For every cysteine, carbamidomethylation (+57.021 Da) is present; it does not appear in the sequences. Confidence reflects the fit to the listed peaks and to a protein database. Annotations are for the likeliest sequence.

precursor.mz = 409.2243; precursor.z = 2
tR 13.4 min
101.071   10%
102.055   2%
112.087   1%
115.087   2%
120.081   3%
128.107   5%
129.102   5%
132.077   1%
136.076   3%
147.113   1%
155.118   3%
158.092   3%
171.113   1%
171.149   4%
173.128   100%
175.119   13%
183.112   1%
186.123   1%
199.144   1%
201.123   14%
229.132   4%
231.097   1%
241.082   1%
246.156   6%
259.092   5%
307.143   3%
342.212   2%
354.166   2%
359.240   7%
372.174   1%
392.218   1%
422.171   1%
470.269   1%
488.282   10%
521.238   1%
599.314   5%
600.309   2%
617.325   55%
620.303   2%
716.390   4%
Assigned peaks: 175.119 -> y(1), 246.156 -> y(2), 359.240 -> y(3), 488.282 -> y(4), 617.325 -> y(5), 716.390 -> y(6), 201.123 -> b(2), 158.092 -> y(1)-NH3, 229.132 -> y(2)-NH3, 342.212 -> y(3)-NH3, 470.269 -> y(4)-H2O, 599.314 -> y(5)-H2O, 183.112 -> b(2)-H2O, 173.128 -> a(2), 231.097 -> internal EE-CO, 241.082 -> internal EE-H2O, 259.092 -> internal EE, 354.166 -> internal EEI-H2O, 372.174 -> internal EEI, 102.055 -> Imm-E, 112.087 -> Imm-R-NH3
Peptide call: TVEEIAR
Conf.: 99%
Error: -0.1 ppm
Backbone bonds with an ion: 6 of 6
Precursor neutral mass: 816.434 Da
Termini: one end was not made by the enzyme
Order not shown by the fragments: none

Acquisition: The protease here was trypsin. Instrument: Q Exactive HF (fragmentation by HCD).